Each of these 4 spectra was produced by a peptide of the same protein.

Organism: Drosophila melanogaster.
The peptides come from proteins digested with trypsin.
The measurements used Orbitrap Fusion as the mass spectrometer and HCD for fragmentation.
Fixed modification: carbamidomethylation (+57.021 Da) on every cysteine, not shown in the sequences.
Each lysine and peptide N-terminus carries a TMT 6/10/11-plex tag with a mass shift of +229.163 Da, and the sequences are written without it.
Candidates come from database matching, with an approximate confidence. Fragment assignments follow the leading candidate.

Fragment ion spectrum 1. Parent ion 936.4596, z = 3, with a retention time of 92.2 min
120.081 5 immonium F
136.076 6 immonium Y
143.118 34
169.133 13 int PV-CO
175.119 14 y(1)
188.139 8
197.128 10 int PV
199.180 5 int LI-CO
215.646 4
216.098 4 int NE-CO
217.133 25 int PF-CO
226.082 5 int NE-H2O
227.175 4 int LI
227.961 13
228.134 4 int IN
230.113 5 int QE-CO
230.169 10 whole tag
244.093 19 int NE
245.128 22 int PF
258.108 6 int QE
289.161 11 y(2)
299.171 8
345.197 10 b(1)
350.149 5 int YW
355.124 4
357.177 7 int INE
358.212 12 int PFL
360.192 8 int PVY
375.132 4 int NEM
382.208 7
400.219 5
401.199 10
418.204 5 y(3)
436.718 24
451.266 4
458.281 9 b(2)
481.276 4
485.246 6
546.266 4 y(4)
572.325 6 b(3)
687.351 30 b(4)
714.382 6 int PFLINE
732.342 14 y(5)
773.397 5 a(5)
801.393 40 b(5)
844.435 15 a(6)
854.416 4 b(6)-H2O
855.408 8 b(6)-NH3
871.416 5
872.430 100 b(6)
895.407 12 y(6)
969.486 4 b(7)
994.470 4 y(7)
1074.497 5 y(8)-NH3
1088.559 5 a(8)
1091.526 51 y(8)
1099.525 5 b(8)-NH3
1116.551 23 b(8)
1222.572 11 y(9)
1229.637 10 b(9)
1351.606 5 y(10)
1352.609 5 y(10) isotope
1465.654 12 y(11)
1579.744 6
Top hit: DINDNAPFLINEMPVYWQENR (prob. 99%)

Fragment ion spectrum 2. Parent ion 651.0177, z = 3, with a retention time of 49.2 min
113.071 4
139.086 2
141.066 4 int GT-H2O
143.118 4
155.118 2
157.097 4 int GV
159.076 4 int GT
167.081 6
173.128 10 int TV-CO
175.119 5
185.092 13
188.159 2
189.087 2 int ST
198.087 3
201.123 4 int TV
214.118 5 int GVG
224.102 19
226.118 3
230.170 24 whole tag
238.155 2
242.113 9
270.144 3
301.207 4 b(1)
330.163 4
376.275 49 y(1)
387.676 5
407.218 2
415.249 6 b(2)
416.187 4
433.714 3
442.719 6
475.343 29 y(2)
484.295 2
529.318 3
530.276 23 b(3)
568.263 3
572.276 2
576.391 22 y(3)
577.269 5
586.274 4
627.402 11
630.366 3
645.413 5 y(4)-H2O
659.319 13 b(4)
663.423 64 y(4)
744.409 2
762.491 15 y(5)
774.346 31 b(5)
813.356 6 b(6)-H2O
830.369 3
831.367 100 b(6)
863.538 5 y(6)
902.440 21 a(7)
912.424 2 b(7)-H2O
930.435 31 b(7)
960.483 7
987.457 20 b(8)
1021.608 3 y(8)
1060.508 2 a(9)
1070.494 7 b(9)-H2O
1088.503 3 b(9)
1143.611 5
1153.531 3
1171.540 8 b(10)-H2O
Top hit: ANDEDGVGTTVSTVK (prob. 99%)

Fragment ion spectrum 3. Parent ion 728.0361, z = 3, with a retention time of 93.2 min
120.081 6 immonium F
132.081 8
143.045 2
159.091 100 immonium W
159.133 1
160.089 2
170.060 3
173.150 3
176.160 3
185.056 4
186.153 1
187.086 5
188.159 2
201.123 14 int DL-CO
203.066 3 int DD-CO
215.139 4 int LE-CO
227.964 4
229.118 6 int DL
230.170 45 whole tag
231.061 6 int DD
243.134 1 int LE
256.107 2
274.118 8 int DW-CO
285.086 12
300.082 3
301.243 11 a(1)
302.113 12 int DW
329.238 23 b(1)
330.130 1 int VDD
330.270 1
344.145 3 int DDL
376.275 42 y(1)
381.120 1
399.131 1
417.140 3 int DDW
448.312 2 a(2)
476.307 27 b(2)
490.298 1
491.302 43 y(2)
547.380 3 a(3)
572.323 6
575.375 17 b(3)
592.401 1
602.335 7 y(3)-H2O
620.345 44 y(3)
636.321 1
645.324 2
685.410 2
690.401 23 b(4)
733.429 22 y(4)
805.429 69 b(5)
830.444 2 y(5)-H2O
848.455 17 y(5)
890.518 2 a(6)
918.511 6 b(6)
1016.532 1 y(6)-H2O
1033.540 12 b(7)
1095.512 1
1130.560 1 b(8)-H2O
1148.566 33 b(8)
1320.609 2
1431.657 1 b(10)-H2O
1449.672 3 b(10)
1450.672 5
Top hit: VFVDDLDDWDLEDK (prob. 99%)

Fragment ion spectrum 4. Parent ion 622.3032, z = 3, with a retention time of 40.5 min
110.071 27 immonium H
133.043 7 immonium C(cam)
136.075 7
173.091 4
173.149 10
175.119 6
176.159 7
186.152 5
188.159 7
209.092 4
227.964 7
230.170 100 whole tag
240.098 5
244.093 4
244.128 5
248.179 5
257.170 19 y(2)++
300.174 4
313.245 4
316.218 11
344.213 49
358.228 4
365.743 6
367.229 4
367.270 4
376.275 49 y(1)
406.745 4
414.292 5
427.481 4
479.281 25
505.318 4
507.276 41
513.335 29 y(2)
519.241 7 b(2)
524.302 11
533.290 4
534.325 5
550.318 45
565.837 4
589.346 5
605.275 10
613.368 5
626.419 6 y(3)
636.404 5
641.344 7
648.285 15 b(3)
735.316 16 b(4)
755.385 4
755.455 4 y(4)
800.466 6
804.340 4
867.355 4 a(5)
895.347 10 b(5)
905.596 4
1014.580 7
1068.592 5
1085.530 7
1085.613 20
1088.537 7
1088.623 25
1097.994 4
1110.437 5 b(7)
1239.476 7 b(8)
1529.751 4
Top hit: CEESCTNELHK (prob. 99%)

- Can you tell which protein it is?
  DE-cadherin (shg, Q24298).